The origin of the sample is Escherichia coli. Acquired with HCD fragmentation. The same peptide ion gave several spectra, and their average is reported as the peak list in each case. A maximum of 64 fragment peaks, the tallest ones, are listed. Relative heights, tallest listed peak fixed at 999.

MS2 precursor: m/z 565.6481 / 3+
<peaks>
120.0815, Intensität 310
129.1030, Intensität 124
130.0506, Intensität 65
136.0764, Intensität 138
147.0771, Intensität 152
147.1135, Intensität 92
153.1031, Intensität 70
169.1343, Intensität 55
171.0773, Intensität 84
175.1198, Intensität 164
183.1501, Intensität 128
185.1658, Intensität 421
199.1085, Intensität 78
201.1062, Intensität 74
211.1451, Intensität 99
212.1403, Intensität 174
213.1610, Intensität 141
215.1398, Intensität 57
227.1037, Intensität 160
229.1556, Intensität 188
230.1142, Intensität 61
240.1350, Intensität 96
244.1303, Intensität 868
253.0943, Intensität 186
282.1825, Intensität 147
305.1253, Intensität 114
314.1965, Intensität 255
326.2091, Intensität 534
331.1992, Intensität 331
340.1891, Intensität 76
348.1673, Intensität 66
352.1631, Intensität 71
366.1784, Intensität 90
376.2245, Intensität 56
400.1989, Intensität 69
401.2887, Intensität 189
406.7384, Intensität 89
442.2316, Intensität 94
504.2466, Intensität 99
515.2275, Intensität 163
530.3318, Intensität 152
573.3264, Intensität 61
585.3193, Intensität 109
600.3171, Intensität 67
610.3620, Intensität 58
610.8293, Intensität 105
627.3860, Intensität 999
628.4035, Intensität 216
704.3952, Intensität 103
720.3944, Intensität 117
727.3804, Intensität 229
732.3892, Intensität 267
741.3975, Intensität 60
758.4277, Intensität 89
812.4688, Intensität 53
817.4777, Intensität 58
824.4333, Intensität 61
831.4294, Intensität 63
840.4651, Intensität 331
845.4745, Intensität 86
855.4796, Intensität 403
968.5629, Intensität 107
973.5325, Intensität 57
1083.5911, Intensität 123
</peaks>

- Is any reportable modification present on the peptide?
  Modifications to report: none.

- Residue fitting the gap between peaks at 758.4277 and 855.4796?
  The gap is 97.0519, which matches proline (P), residue mass 97.0528.

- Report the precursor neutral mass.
  Taking the proton mass 1.00728 off the m/z and then multiplying by 3 gives 1693.922 Da.

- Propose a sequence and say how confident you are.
  1. VIYVHDLPMPELLR | 0.99

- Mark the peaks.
  immonium Y (136.08), y1 (175.12), a2 (185.17), b2 (213.16), y5^2+ (314.20), PEL internal (340.19), VHD internal (352.16), HDL internal (366.18), b3 (376.22), YVH internal (400.20), y3 (401.29), YVHD internal (515.23), y4 (530.33), y5-NH3 (610.36), y10^2+ (610.83), y5 (627.39), b6 (727.38), y6-NH3 (741.40), y6 (758.43), a7 (812.47), b7 (840.47), y7 (855.48), y8 (968.56), y9 (1083.59)